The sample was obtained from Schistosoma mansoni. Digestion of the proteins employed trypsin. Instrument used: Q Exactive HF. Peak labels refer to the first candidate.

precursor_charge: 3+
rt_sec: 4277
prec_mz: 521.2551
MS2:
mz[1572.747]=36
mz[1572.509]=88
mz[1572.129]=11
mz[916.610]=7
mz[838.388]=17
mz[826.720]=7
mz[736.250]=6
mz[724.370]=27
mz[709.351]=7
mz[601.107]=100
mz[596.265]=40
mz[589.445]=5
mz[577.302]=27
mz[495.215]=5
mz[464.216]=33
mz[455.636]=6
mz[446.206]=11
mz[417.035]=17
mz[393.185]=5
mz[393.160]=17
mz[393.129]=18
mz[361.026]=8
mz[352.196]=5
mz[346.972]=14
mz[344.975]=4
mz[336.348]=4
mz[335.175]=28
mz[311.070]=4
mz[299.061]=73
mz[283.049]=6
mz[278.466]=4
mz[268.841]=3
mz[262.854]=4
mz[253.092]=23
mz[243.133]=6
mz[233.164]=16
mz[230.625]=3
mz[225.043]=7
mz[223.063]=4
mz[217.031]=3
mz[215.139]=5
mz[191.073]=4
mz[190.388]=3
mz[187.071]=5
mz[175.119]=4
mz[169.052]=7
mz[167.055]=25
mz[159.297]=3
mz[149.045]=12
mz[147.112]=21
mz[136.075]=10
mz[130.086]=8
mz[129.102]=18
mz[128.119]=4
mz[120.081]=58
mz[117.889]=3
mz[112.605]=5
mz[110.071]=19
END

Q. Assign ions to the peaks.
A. 147.11 y1, 335.18 y3, 464.22 y4, 577.30 y5, 724.37 y6, 215.14 b2, 352.20 b3, 596.27 b5, 709.35 b6, 838.39 b7, 129.10 y1-H2O, 130.09 y1-NH3, 446.21 y4-H2O, 495.22 LHDE internal, 110.07 imm(H), 120.08 imm(F)

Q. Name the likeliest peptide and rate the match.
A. TLHDELEFIEGMK
Probability: 99%

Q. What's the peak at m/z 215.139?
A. m/z 215.139 = b2; the first 2 residues (TL), charge 1+.

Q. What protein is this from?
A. Heat shock protein HSP60, putative (A0A3Q0KC41), residues 204 to 216 (shared; other genes: 1).

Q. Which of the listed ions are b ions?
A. b2, b3, b5, b6 and b7.

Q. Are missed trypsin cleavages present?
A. No site was missed.